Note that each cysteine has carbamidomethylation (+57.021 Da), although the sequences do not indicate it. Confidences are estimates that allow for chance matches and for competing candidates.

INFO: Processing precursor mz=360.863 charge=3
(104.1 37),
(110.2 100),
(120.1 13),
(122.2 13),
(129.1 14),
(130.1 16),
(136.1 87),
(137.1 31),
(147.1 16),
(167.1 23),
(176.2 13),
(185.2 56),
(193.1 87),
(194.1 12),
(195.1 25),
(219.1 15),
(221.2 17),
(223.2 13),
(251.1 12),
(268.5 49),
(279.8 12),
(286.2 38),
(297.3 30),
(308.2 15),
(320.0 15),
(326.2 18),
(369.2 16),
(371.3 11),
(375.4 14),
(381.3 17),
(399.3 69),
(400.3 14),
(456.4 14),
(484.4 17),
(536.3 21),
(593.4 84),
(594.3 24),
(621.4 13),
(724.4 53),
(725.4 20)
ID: K[Label:13C(6)15N(2)]GYMGHLTR[Label:13C(6)15N(4)], 99%
Mods: a heavy SILAC label on K1 and a heavy SILAC label on R9; Formula: C34[13C]12H75N9[15N]6O12S; Matched intensity: 63%; Protein: Serine/threonine-protein phosphatase 6 regulatory subunit 1 (PPP6R1, Q9UPN7); Protein positions: 461-469; Protein's organism: Homo sapiens; Order taken from the database: K1-Y3
Peaks accounted for:
mz,ion
185.2,y1
286.2,y2
399.3,y3
536.3,y4
268.5,y4 2+
593.4,y5
297.3,y5 2+
724.4,y6
167.1,y1-H2O
381.3,y3-H2O
176.2,b2-H2O
104.1,M immonium
110.2,H immonium
136.1,Y immonium
400.3,y3 M+1
594.3,y5 M+1
725.4,y6 M+1

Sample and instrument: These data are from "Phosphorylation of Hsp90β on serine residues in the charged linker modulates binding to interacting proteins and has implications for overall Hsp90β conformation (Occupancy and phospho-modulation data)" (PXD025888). Species of origin: Homo sapiens. The instrument used was Orbitrap Fusion. Low-resolution MS/MS; allow 0.5 m/z on fragment masses.